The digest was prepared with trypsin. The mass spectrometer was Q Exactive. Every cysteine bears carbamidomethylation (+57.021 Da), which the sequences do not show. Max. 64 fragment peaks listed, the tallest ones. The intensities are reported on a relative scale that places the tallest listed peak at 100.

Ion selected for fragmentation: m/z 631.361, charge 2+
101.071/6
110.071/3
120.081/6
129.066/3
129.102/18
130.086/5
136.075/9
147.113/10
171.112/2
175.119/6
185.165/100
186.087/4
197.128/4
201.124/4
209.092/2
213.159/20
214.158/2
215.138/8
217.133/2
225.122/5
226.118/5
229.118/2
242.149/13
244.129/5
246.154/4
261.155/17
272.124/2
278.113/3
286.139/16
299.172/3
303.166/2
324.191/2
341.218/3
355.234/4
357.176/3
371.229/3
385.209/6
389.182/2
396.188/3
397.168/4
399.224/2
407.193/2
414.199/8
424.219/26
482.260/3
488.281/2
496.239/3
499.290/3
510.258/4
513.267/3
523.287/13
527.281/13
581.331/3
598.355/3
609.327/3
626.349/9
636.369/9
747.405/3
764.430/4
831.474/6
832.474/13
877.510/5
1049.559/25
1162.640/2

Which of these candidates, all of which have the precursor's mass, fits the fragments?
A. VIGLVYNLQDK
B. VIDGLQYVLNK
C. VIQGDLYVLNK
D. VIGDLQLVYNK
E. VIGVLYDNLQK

The peptide is VIGDLQLVYNK (D). In terms of matched b and y ions, the counts are 4 for A, 10 for B, 9 for C, 12 for D and 4 for E.

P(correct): 0.99
Annotated peaks: 101.071 is Q immonium, 129.102 is y1-H2O, 130.086 is y1-NH3, 136.075 is Y immonium, 147.113 is y1, 171.112 is internal IG, 185.165 is a2, 201.124 is internal DL-CO, 213.159 is b2, 229.118 is internal DL, 242.149 is internal LQ, 244.129 is y2-NH3, 261.155 is y2, 278.113 is internal YN, 286.139 is internal IGD, 341.218 is internal QLV, 355.234 is internal LQL, 357.176 is internal DLQ, 385.209 is b4, 399.224 is internal IGDL, 407.193 is y3-NH3, 414.199 is internal GDLQ, 424.219 is y3, 523.287 is y4, 598.355 is a6, 609.327 is b6-NH3, 626.349 is b6, 636.369 is y5, 747.405 is y6-NH3, 764.430 is y6, 877.510 is y7, 1049.559 is y9, 1162.640 is y10